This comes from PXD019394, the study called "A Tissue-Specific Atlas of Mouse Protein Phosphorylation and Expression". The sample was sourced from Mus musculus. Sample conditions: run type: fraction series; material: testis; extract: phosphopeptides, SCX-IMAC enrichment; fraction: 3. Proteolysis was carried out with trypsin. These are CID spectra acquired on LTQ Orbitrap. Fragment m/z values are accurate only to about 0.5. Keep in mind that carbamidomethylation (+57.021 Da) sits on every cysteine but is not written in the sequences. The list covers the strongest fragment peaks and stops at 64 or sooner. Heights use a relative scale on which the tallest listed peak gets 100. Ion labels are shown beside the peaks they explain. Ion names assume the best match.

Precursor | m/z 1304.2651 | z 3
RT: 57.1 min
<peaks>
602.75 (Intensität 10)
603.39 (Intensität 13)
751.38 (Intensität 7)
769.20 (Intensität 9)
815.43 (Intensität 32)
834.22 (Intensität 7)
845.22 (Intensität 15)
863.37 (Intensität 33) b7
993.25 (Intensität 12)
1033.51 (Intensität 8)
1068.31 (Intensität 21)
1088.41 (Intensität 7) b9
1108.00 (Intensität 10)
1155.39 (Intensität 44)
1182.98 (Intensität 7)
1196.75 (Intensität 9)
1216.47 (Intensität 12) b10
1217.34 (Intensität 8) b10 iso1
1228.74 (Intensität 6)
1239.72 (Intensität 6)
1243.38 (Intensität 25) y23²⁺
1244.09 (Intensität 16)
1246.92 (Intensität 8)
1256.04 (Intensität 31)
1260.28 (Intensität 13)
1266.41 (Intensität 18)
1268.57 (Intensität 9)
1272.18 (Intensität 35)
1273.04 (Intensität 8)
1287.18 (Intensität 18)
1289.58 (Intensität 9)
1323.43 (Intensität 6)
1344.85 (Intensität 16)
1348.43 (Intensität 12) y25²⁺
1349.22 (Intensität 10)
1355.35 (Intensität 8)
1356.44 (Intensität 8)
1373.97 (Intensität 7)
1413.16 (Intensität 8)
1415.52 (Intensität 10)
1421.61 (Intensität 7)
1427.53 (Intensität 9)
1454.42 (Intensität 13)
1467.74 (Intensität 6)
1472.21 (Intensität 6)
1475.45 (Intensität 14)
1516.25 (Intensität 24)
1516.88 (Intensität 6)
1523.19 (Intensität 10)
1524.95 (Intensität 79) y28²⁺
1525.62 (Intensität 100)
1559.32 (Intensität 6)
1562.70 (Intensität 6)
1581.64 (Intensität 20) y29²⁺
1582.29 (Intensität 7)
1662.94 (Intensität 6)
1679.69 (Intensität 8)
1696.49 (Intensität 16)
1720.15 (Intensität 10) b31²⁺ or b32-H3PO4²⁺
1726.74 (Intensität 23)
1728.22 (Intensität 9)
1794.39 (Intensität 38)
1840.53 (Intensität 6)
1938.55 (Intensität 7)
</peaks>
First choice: VLTCYLLPQQPLPSLEDAGQQSSPSESCS[+79.9663]DAPLSR (0.30); or VLTCYLLPQQPLPSLEDAGQQSS[+79.9663]PSESCSDAPLSR (0.20); or VLTCYLLPQQPLPSLEDAGQQSSPSES[+79.9663]CSDAPLSR (0.15); or VLTCYLLPQQPLPSLEDAGQQSSPSESCSDAPLS[+79.9663]R (0.10)
Measured neutral mass: 3909.773 Da